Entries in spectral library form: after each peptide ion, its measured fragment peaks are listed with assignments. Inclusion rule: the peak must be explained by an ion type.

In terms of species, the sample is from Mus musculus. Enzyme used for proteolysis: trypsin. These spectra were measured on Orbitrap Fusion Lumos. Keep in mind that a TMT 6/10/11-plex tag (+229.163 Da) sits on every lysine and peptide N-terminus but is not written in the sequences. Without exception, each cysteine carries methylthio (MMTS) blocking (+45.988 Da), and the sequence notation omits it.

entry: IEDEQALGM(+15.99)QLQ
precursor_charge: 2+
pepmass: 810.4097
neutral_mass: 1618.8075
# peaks
101.071 <9> [Imm-Q];
102.055 <4> [Imm-E];
147.076 <21> [y1];
205.064 <11> [GM(+15.99) internal];
230.170 <24> [tag ion];
242.149 <6> [y2-H2O];
243.134 <3> [y2-NH3];
260.160 <12> [y2];
276.101 <9> [M(+15.99)Q internal];
315.259 <4> [a1];
318.148 <4> [LGM(+15.99) internal];
333.123 <17> [GM(+15.99)Q internal];
343.254 <9> [b1];
370.208 <6> [y3-H2O];
371.192 <3> [y3-NH3];
389.185 <5> [M(+15.99)QL internal];
446.206 <8> [LGM(+15.99)Q internal];
472.296 <7> [b2];
587.323 <29> [b3];
688.371 <4> [a4];
716.366 <24> [b4];
816.429 <11> [a5];
844.424 <66> [b5];
887.466 <16> [a6];
897.450 <8> [b6-H2O];
898.435 <3> [b6-NH3];
915.461 <100> [b6];
1000.550 <9> [a7];
1028.544 <51> [b7];
1085.565 <42> [b8];
1168.602 <8> [b9-CH4SO];
1232.600 <10> [b9];
1296.659 <4> [b10-CH4SO];
1360.660 <5> [b10]
Match confidence: firm

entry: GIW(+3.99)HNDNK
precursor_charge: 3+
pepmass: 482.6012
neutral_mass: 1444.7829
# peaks
110.071 <74> [Imm-H];
230.077 <5> [ND internal];
230.170 <84> [tag ion];
252.109 <7> [HN internal];
287.192 <23> [b1];
355.203 <52> [b4-H2O++];
364.208 <23> [b4++];
372.281 <28> [a2];
376.275 <49> [y1];
400.275 <43> [b2];
412.224 <6> [b5-H2O++];
412.716 <8> [b5-NH3++];
420.214 <8> [y5-NH3++];
421.229 <21> [b5++];
428.727 <14> [y5++];
469.737 <9> [b6-H2O++];
470.230 <11> [b6-NH3++];
473.292 <10> [y2-NH3];
476.597 <16> [precursor-H2O+++];
476.926 <35> [precursor-NH3+++];
478.743 <15> [b6++];
490.318 <96> [y2];
527.251 <5> [b7-NH3++];
535.763 <5> [b7++];
587.334 <5> [y3-H2O];
588.319 <6> [y3-NH3];
590.350 <100> [b3];
605.345 <91> [y3];
699.414 <12> [a4];
702.362 <30> [y4-NH3];
719.388 <94> [y4];
727.408 <16> [b4];
839.420 <9> [y5-NH3];
856.446 <20> [y5]
Match confidence: good

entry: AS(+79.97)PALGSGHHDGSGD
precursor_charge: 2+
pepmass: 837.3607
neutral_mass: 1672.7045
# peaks
110.071 <38> [Imm-H];
230.170 <22> [tag ion];
253.093 <17> [HD internal];
273.212 <12> [a1];
275.126 <5> [HH internal];
301.208 <15> [b1];
370.228 <88> [b2-H3PO4];
468.205 <19> [b2];
495.272 <8> [b9-H3PO4++];
544.260 <5> [b9++];
563.800 <13> [b10-H3PO4++];
569.194 <13> [y6-H2O];
587.205 <46> [y6];
621.314 <19> [b11-H3PO4++];
636.295 <8> [b4];
649.825 <9> [b12-H3PO4++];
651.402 <10> [b5-H3PO4];
670.303 <15> [b11++];
693.340 <6> [b13-H3PO4++];
724.264 <11> [y7];
733.324 <7> [b13-H2O++];
749.378 <11> [b5];
788.371 <100> [precursor-H3PO4++];
795.457 <7> [b7-H3PO4];
828.353 <17> [precursor-H2O++];
852.478 <13> [b8-H3PO4];
907.331 <6> [y10-H2O];
925.339 <13> [y10];
950.451 <5> [b8];
989.536 <23> [b9-H3PO4];
1038.423 <7> [y11];
1087.513 <11> [b9];
1188.504 <7> [y13-H2O];
1206.511 <26> [y13]
Match confidence: firm